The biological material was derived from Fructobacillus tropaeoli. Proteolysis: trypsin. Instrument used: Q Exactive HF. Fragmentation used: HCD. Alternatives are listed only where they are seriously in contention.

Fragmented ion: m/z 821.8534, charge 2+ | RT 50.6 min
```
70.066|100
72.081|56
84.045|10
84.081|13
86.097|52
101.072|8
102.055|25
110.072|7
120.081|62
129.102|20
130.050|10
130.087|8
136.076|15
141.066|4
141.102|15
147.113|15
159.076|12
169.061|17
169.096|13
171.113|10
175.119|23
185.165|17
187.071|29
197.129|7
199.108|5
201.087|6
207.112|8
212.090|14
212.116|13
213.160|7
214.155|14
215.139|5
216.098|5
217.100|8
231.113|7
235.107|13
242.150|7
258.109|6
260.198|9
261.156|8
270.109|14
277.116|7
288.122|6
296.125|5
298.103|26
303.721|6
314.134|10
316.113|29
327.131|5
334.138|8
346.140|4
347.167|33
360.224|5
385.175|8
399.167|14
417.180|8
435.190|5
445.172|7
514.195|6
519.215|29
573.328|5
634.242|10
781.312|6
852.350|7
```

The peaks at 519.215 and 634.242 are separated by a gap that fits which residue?
The spacing comes out at 115.027. That corresponds to aspartate (D), residue mass 115.027.

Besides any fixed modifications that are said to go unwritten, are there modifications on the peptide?
No.

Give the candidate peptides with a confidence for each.
EGEFSAGLAFDGDGDR
Chance of being right: 99%

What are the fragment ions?
84.045 [imm(E-H2O)], 86.097 [imm(L/I)], 102.055 [a1], 120.081 [imm(F)], 159.076 [a2], 169.061 [b2-H2O], 175.119 [y1], 187.071 [b2], 216.098 [int(SAG)], 242.150 [int(AGL)], 288.122 [a3], 298.103 [b3-H2O], 316.113 [b3], 334.138 [int(GEF)], 347.167 [y3], 435.190 [int(EFSA)], 445.172 [b4-H2O], 519.215 [y5], 634.242 [y6], 781.312 [y7], 852.350 [y8]

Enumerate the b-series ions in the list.
b2 and b3.

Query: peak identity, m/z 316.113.
Ion: b3. m/z: 316.113. Corresponds to the first 3 residues (EGE), charge 1+.

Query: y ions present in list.
y1, y3, y5, y6, y7 and y8.